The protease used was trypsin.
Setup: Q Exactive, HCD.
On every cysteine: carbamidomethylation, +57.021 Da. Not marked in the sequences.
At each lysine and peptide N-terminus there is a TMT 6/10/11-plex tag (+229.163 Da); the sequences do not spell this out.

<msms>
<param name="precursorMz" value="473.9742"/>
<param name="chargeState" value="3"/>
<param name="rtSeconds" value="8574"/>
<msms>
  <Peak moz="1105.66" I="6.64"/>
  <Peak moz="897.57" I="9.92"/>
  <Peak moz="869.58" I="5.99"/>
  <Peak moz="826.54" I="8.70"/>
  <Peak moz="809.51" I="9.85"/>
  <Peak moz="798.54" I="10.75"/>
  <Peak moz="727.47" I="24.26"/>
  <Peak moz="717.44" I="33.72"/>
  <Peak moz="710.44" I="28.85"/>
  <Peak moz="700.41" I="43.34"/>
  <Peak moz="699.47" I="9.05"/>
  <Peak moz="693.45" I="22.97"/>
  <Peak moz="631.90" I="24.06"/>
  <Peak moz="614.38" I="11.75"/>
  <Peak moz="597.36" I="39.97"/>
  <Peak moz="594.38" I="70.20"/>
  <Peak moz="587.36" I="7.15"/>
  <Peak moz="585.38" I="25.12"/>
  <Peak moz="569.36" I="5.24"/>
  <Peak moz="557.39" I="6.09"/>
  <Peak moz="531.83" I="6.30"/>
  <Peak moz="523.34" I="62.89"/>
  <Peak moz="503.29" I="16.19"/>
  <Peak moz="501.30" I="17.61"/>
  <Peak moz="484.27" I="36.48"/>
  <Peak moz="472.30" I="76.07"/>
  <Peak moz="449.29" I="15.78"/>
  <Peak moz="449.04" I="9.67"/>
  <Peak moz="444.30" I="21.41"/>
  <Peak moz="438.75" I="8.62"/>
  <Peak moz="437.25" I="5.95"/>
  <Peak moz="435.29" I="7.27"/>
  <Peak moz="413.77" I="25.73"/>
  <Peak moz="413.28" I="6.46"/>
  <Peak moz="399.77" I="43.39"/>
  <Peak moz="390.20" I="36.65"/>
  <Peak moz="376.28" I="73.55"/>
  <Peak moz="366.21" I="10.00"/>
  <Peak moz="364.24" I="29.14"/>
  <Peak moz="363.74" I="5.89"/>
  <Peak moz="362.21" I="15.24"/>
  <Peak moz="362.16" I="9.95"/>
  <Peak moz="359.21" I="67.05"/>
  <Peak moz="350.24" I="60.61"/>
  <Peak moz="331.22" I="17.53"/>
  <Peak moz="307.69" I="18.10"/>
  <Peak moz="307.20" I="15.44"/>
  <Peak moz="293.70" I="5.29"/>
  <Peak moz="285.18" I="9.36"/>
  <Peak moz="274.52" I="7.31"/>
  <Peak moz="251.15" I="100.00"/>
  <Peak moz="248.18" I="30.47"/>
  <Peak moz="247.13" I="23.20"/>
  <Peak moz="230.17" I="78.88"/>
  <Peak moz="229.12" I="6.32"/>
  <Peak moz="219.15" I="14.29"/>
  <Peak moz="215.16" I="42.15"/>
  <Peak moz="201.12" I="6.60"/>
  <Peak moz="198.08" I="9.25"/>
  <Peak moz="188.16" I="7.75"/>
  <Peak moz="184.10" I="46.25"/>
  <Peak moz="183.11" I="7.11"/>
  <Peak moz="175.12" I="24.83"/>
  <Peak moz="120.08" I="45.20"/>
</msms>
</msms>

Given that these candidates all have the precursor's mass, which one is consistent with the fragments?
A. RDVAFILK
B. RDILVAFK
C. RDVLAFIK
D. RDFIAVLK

Answer: B
The b and y ions that match come to 3 for A, 14 for B, 3 for C and 3 for D.

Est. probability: 0.99
Assigned peaks:
376.28  y1
523.34  y2
594.38  y3
693.45  y4
501.30  b2
251.15  b2++
614.38  b3
307.69  b3++
727.47  b4
364.24  b4++
826.54  b5
413.77  b5++
897.57  b6
449.29  b6++
484.27  b2-NH3
597.36  b3-NH3
710.44  b4-NH3
809.51  b5-NH3
699.47  a4
798.54  a5
869.58  a6
201.12  internal DI-CO
229.12  internal DI
120.08  F immonium
230.17  whole tag